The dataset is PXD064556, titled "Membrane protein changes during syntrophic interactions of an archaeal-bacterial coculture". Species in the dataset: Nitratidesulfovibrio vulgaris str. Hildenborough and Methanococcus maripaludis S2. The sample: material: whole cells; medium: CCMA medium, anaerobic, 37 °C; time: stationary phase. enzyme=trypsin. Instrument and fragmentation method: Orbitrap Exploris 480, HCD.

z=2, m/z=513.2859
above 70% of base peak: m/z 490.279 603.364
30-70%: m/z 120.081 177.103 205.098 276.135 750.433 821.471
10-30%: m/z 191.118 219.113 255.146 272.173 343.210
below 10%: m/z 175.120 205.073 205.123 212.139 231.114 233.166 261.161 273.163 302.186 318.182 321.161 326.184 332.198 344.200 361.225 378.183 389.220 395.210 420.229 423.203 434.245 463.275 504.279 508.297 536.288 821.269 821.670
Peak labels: 175.12 y1, 272.17 y2, 343.21 y3, 490.28 y4, 603.36 y5, 302.19 y5++, 750.43 y6, 821.47 y7, 205.10 b2, 276.14 b3, 423.20 b4, 536.29 b5, 255.15 y2-NH3, 326.18 y3-NH3, 177.10 a2, 395.21 a4, 508.30 a5, 504.28 parent-H2O++, 191.12 int(FA-CO), 219.11 int(FA), 233.17 int(FL-CO), 261.16 int(FL), 332.20 int(AFL), 120.08 immonium F
Likeliest peptide: GFAFLFAPR, 0.99
Formula: C52H72N12O10 | Precursor error: +7.6 ppm | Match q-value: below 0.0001 | Protein's organism: Nitratidesulfovibrio vulgaris | Order not shown by the fragments: G1-F2